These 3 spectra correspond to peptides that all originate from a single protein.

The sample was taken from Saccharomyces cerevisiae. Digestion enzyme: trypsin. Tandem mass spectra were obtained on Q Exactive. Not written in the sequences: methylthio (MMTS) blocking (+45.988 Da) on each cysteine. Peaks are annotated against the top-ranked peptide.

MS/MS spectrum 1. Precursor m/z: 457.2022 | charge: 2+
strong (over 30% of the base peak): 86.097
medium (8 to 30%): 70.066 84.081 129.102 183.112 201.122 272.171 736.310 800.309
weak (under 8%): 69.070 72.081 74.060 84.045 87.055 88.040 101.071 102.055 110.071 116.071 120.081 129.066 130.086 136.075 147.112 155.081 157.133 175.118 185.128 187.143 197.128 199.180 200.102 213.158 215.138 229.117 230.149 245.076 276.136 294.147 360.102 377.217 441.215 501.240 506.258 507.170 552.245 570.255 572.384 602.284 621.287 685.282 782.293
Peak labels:
  147.11 y1
  294.15 y2
  441.22 y3
  570.26 y4
  685.28 y5
  800.31 y6
  229.12 b2
  129.10 y1-H2O
  130.09 y1-NH3
  230.15 y2-CH4SO
  276.14 y2-H2O
  377.22 y3-CH4SO
  506.26 y4-CH4SO
  552.25 y4-H2O
  621.29 y5-CH4SO
  736.31 y6-CH4SO
  782.29 y6-H2O
  201.12 a2
  245.08 internal DE
  360.10 internal DDE
  507.17 internal DDEF
  84.05 imm E-H2O
  84.08 imm K-NH3
  86.10 imm L/I
  88.04 imm D
  102.06 imm E
  120.08 imm F
Top hit: LDDEFM[Oxidation]K (almost certain)

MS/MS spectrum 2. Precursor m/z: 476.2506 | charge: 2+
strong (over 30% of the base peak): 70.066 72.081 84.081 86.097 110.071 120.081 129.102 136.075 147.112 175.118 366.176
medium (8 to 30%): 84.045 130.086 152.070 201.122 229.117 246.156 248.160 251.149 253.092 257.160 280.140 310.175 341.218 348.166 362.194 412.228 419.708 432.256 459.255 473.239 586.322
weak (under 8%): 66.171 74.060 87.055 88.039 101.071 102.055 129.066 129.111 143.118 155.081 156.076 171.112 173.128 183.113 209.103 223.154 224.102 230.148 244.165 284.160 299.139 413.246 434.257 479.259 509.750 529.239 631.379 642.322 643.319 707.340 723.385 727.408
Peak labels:
  147.11 y1
  310.18 y2
  473.24 y3
  586.32 y4
  723.39 y5
  362.19 y5(2+)
  419.71 y6(2+)
  229.12 b2
  366.18 b3
  479.26 b4
  642.32 b5
  129.10 y1-H2O
  130.09 y1-NH3
  348.17 b3-H2O
  201.12 a2
  223.15 internal HI-CO
  251.15 internal HI
  253.09 internal DH
  529.24 internal DHIY
  84.08 imm K-NH3
  86.10 imm L/I
  88.04 imm D
  110.07 imm H
  136.08 imm Y
Top hit: LDHIYYK (almost certain)

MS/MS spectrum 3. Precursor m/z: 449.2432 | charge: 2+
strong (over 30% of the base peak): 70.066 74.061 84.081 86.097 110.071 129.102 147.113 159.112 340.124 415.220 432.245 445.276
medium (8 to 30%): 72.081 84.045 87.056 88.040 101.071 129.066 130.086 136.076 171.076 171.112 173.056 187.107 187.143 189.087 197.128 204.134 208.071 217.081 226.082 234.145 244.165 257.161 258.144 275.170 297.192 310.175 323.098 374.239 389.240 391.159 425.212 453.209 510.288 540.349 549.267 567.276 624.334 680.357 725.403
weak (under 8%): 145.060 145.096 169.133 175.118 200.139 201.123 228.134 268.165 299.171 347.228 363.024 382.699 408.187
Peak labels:
  147.11 y1
  275.17 y2
  374.24 y3
  445.28 y4
  226.08 b2
  340.12 b3
  453.21 b4
  129.10 y1-H2O
  130.09 y1-NH3
  257.16 y2-H2O
  258.14 y2-NH3
  208.07 b2-H2O
  323.10 b3-NH3
  84.05 a1
  425.21 a4
  299.17 internal NIA
  72.08 imm V
  84.08 imm K-NH3
  86.10 imm L/I
  87.06 imm N
  101.07 imm Q
Top hit: [Gln->pyro-Glu]-QNNIAVQK (almost certain)

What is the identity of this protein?
Eukaryotic translation initiation factor 3 subunit C (NIP1, P32497).

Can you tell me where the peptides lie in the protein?
LDDEFMK (376-382), LDHIYYK (437-443), QNNIAVQK (493-500).

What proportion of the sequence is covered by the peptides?
Coverage 3% (22/812 residues).